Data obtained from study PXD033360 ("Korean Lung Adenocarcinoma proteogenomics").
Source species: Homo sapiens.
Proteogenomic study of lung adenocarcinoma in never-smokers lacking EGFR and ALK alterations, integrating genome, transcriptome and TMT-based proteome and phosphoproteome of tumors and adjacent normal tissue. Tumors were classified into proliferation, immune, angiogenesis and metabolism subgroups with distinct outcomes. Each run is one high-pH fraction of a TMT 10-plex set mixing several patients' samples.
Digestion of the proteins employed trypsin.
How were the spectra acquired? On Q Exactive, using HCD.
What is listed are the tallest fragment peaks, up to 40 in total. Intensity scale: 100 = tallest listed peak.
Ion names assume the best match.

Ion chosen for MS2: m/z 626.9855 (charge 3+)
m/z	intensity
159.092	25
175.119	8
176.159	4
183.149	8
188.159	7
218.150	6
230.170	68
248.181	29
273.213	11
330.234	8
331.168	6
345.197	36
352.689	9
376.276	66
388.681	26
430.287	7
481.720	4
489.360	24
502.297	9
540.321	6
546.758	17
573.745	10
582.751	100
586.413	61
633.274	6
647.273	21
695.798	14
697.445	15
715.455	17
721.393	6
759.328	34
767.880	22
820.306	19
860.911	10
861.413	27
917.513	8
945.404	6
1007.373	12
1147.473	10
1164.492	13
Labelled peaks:
* 376.276 = y1
* 489.360 = y2
* 586.413 = y3
* 715.455 = y4
* 917.513 = y6
* 767.880 = y10^2
* 345.197 = b1
* 331.168 = b3^2
* 388.681 = b4^2
* 481.720 = b5^2
* 1164.492 = b7
* 582.751 = b7^2
* 647.273 = b8^2
* 695.798 = b9^2
* 697.445 = y4-H2O
* 759.328 = b4-NH3
* 945.404 = b5-NH3
* 1147.473 = b7-NH3
* 573.745 = b7-H2O^2
* 159.092 = immonium W
* 230.170 = cleaved tag
First choice: (tmt)-DC(cam)RDWSDEPIK(tmt) [fairly confident, 85%]; (tmt)-DC(cam)RDWSDEPLK(tmt) [doubtful, 10%]
Modified residues: a TMT 6/10/11-plex tag on the N-terminus, carbamidomethylation on C2 and a TMT 6/10/11-plex tag on K11 | Molecular formula: C75[13C]8H129N19[15N]2O26S | Theoretical neutral mass: 1877.9347 Da | Precursor mass error: -0.0 ppm | Explained intensity: 74% | Bond coverage: 8 of 10 | Observed mass: 1877.935 Da | Residues the ladder does not order: C2-R3, S6-D7